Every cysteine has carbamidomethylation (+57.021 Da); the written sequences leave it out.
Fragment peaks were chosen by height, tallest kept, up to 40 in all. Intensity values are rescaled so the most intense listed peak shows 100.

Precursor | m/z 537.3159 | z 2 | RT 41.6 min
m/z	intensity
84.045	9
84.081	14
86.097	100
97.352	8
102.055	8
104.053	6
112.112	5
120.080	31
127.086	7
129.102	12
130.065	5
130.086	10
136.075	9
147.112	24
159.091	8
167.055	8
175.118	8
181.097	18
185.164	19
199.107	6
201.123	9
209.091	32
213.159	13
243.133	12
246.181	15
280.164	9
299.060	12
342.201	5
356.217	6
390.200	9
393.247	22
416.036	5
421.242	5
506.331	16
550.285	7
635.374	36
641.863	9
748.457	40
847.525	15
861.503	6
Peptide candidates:
#1 EPVIELFVK (prob. 0.99)
Formula: C52H84N10O14
Annotated peaks: Imm-E-H2O (84.045); Imm-K-NH3 (84.081); Imm-L/I (86.097); a1 (102.055); Imm-F (120.080); y1-H2O (129.102); y1-NH3 (130.086); y1 (147.112); internal-VI-CO (185.164); a2 (199.107); b2-H2O (209.091); internal-VI (213.159); internal-IE (243.133); y2 (246.181); internal-VIE (342.201); internal-IEL (356.217); internal-ELF (390.200); y3 (393.247); b4-H2O (421.242); y4 (506.331); b5-H2O (550.285); y5 (635.374); y6 (748.457); y7 (847.525)

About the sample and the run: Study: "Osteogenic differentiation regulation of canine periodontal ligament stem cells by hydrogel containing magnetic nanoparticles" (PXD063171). The sample derives from Canis lupus lupus. Sample details: material: periodontal ligament stem cells. Digestion of the proteins employed trypsin. Instrument | Q Exactive.